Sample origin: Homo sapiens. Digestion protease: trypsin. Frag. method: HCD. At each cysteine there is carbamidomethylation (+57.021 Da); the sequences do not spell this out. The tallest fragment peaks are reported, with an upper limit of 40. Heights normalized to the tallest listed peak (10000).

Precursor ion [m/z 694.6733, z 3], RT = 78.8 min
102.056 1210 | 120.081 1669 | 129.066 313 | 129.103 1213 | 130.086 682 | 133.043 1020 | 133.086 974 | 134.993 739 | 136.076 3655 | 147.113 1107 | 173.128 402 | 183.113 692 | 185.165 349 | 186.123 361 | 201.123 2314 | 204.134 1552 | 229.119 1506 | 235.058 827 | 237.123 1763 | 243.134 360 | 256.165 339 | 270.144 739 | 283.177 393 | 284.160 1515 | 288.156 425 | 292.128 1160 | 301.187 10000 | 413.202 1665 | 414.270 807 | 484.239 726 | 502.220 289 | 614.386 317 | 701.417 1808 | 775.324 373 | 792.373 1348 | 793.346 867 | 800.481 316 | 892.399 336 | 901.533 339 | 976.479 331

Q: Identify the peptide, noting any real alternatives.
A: EVYQGSEVECTVSSLLPGK
Match probability: 99%

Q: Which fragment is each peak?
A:
102.056  a1
129.103  y1-18
130.086  y1-17
133.043  imm(C(cam))
136.076  imm(Y)
147.113  y1
186.123  y2-18
201.123  a2
204.134  y2
229.119  b2
270.144  internal TVS-18
283.177  y3-18
284.160  y3-17
288.156  internal TVS
292.128  internal YQ
301.187  y3
414.270  y4
614.386  y6
701.417  y7
775.324  b7-18
793.346  b7
800.481  y8
892.399  b8
901.533  y9

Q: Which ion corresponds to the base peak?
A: Peak m/z 301.187 -> y3: the last 3 residues (PGK), charge 1+.

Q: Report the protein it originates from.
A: Fibronectin type-III domain-containing protein 3A (FNDC3A, Q9Y2H6), residues 711 to 729.